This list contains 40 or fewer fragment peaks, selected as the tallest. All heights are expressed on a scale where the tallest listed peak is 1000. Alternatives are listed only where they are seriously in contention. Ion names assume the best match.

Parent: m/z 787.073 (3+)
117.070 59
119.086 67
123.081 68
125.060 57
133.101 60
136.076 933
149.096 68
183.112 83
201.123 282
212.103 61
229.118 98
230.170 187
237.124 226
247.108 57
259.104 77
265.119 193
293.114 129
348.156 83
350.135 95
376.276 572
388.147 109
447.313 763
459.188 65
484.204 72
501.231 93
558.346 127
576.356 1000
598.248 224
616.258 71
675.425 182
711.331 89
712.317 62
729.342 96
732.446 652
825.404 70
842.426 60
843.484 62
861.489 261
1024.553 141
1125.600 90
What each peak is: 136.076 Imm-Y; 201.123 a2; 229.118 b2; 230.170 whole tag; 237.124 internal TY-CO; 247.108 internal TY-H2O; 259.104 internal SGN; 265.119 internal TY; 293.114 internal YE; 350.135 internal YEG; 376.276 y1; 388.147 internal SGNE; 447.313 y2; 558.346 y3-H2O; 576.356 y3; 598.248 b6-H2O; 616.258 b6; 675.425 y4; 711.331 b7-H2O; 712.317 b7-NH3; 729.342 b7; 732.446 y5; 825.404 b8-NH3; 842.426 b8; 843.484 y6-H2O; 861.489 y6; 1024.553 y7; 1125.600 y8
Sequence: EVSGNELIQTYTYEGVEAK(+229.16)
Assignment confidence: 0.99
Cleavages seen: 12 of 18 | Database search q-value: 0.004 | From protein: Fatty acid-binding protein, intestinal (Fabp2, P55050) | Position in protein: 108-126 | Taxon: Mus musculus

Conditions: Source species: Mus musculus. The sample: strain: C57BL/6N; material: small intestine; extract: glycopeptide enriched (ZIC-HILIC); sex: 5 male and 5 female mice plus pooled reference in one TMT set. Peptides were produced with trypsin as the protease. Setup: Orbitrap Exploris 240, HCD.